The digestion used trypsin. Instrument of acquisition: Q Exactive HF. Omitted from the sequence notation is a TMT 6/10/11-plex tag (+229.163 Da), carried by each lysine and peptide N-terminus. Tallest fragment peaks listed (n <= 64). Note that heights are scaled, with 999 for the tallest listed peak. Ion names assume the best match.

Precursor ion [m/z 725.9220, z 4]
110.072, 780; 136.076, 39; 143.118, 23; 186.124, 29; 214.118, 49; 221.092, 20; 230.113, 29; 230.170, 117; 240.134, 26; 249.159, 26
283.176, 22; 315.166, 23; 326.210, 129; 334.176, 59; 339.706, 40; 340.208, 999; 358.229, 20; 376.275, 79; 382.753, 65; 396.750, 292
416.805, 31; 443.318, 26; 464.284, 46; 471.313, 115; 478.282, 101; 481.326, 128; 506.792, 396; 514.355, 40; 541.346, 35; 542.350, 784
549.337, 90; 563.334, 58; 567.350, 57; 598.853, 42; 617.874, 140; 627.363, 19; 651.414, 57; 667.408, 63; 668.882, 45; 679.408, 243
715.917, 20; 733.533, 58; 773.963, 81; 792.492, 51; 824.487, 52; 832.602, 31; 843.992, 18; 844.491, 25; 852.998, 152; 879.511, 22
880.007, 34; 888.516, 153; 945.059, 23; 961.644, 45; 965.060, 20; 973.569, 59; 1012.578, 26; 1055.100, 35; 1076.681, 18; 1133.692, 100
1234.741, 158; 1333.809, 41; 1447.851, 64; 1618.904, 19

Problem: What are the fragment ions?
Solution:
m/z 110.072: immonium H
m/z 136.076: immonium Y
m/z 186.124: internal VN-28
m/z 214.118: internal VN
m/z 221.092: internal YG
m/z 230.113: internal AGT
m/z 230.170: whole tag
m/z 315.166: internal TVN
m/z 334.176: internal LYG
m/z 340.208: b5^2
m/z 358.229: b2
m/z 376.275: y1
m/z 396.750: b6^2
m/z 416.805: y3^2
m/z 443.318: a3
m/z 471.313: b3
m/z 478.282: b7^2
m/z 481.326: y4^2
m/z 506.792: b8^2
m/z 514.355: a4
m/z 542.350: b4
m/z 563.334: b9^2
m/z 567.350: y6^2
m/z 598.853: b10^2
m/z 617.874: y7^2
m/z 627.363: b11^2
m/z 651.414: a5
m/z 667.408: y8^2
m/z 668.882: b12-18^2
m/z 679.408: b5
m/z 715.917: y9-17^2
m/z 733.533: y2
m/z 773.963: y10^2
m/z 792.492: b6
m/z 824.487: y11^2
m/z 832.602: y3
m/z 843.992: y12-18^2
m/z 844.491: y12-17^2
m/z 852.998: y12^2
m/z 879.511: y13-18^2
m/z 880.007: y13-17^2
m/z 888.516: y13^2
m/z 945.059: y14^2
m/z 961.644: y4
m/z 965.060: y15-17^2
m/z 973.569: y15^2
m/z 1012.578: b8
m/z 1055.100: y16^2
m/z 1076.681: y5
m/z 1133.692: y6
m/z 1234.741: y7
m/z 1333.809: y8
m/z 1447.851: y9

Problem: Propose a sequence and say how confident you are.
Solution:
1. AGLAHLYGIAGTVNVTGDEVKK [99%]

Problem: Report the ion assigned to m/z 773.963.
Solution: That's y10^2 at m/z 773.963, in other words the last 10 residues (VNVTGDEVKK), charge 2+.

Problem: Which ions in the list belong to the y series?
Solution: y1, y2, y3, y4, y5, y6, y7, y8, y9, y10, y11, y12, y13, y14, y15 and y16.

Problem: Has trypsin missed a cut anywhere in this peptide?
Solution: 1 found, after K21.